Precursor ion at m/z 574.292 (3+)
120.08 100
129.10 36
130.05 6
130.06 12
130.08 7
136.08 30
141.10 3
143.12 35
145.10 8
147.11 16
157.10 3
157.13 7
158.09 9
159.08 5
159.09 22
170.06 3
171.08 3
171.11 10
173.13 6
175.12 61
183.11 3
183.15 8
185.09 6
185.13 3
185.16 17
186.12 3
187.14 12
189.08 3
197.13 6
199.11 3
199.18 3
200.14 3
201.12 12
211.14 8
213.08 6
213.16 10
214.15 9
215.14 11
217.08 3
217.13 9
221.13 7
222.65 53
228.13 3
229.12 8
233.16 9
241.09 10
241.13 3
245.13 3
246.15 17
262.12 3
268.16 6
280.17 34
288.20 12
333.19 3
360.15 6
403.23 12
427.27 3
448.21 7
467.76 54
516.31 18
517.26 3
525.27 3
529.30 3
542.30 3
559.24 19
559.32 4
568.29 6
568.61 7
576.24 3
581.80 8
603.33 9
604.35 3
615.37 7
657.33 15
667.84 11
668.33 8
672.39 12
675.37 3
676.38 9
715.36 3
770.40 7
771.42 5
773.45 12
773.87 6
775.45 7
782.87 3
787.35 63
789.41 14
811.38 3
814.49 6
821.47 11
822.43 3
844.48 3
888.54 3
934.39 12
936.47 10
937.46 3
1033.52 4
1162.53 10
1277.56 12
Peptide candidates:
* [Acetyl]-STRGDLDFLDDLRR [0.99]
Chemical formula: C72H117N23O26; Calculated mass: 1719.8540 Da; Bond coverage: 8 of 13; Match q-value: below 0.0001; Protein match: Glutamate dehydrogenase (PTTT1_LOCUS39796, A0A8J9SBD7); Species: Phaeodactylum tricornutum; Neutral mass: 1719.854 Da; Order not shown by the fragments: T2-R3, G4-D5, F8-D10, L12-R13
Fragment assignments: 120.08: imm F, 130.05: b1, 158.09: y1-NH3, 175.12: y1, 201.12: internal DL-CO, 213.08: b2-H2O, 222.65: y3++, 229.12: internal DL, 280.17: y4++, 427.27: y3-NH3, 467.76: y7++, 525.27: y8++, 542.30: y4-NH3, 559.24: b5, 559.32: y4, 568.29: precursor-H2O+++, 568.61: precursor-NH3+++, 581.80: y9++, 657.33: y5-NH3, 667.84: y11++, 770.40: y6-NH3, 773.87: b13++, 787.35: b7, 1162.53: b10, 1277.56: b11

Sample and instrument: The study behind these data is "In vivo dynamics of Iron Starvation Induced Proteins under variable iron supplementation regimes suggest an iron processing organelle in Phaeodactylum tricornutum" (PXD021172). The sample originates from Phaeodactylum tricornutum. Sample details: material: cells. The digestion used trypsin. Instrument | Q Exactive Plus.